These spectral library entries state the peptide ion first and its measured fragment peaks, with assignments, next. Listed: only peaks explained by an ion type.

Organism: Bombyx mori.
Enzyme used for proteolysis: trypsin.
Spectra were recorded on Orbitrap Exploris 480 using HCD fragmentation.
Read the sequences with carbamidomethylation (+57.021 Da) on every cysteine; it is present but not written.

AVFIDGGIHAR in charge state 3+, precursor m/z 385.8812
143.118 (999) a2;
171.113 (227) b2;
173.056 (25) internal DG;
175.119 (257) y1;
192.112 (62) y3^2;
201.123 (65) internal ID-28;
229.118 (37) internal ID;
230.078 (45) internal DGG;
233.165 (528) internal FI-28;
246.157 (88) y2;
251.151 (27) internal IH;
261.161 (28) internal FI;
277.165 (43) y5^2;
305.676 (105) y6^2;
354.185 (43) y7-18^2;
354.678 (33) y7-17^2;
363.188 (197) y7^2;
366.189 (37) y3-17;
383.216 (154) y3;
419.733 (33) y8^2;
610.344 (265) y6;
707.361 (47) y7-18;
708.345 (121) y7-17;
725.371 (917) y7;
838.454 (65) y8
P(correct): 99%

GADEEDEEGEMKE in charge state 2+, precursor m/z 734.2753
216.098 (117) a3;
244.093 (253) b3;
276.156 (222) y2;
316.115 (116) internal ADE;
345.142 (65) a4;
355.125 (236) b4-18;
356.109 (67) internal DEE-18;
373.136 (999) b4;
374.120 (86) internal DEE;
407.197 (134) y3;
484.169 (107) b5-18;
593.261 (154) y5;
722.305 (105) y6;
851.350 (93) y7;
966.375 (226) y8;
1077.409 (67) y9-18;
1095.420 (202) y9;
1224.461 (81) y10;
1339.481 (86) y11
P(correct): 99%

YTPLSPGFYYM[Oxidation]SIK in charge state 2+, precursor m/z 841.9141
237.124 (299) a2;
265.119 (154) b2;
344.162 (109) b3-18;
561.272 (307) y9^2;
604.788 (133) y10^2;
657.331 (166) y5;
820.391 (202) y6;
950.439 (455) y7-17;
960.491 (118) y8-64;
1024.488 (190) y8;
1057.539 (680) y9-64;
1121.537 (999) y9;
1144.570 (388) y10-64;
1208.574 (534) y10;
1321.656 (114) y11;
1354.706 (150) y12-64;
1418.700 (139) y12
P(correct): 99%

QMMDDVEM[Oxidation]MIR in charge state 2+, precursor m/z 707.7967
175.119 (510) y1;
232.113 (466) a2;
242.096 (413) b2-18;
243.079 (90) b2-17;
260.108 (267) b2;
288.205 (114) y2;
330.131 (63) internal DDV;
362.104 (298) internal MDD;
373.138 (91) b3-18;
374.123 (214) b3-17;
391.150 (116) b3;
419.245 (175) y3;
488.165 (145) b4-18;
489.151 (61) b4-17;
502.280 (213) y4-64;
566.279 (187) y4;
603.191 (192) b5-18;
604.182 (136) b5-17;
631.323 (501) y5-64;
695.323 (517) y5;
698.794 (366) precursor-18^2;
730.394 (418) y6-64;
794.394 (383) y6;
845.423 (497) y7-64;
909.413 (291) y7;
960.448 (747) y8-64;
1006.438 (129) y8-18;
1024.450 (402) y8;
1091.488 (999) y9-64;
1155.482 (521) y9;
1222.535 (94) y10-64
P(correct): 90%
Next best: QMMDDVEMM[Oxidation]IR, 5%

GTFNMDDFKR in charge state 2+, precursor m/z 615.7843
131.082 (324) a2;
158.093 (170) y1-17;
159.076 (295) b2;
175.119 (930) y1;
288.136 (273) b3-18;
332.162 (213) y5-17^2;
450.283 (368) y3;
528.240 (172) y8-17^2;
536.750 (188) y8^2;
565.312 (473) y4;
680.337 (789) y5;
811.379 (839) y6;
908.392 (465) y7-17;
925.423 (999) y7;
1072.489 (355) y8
P(correct): 99%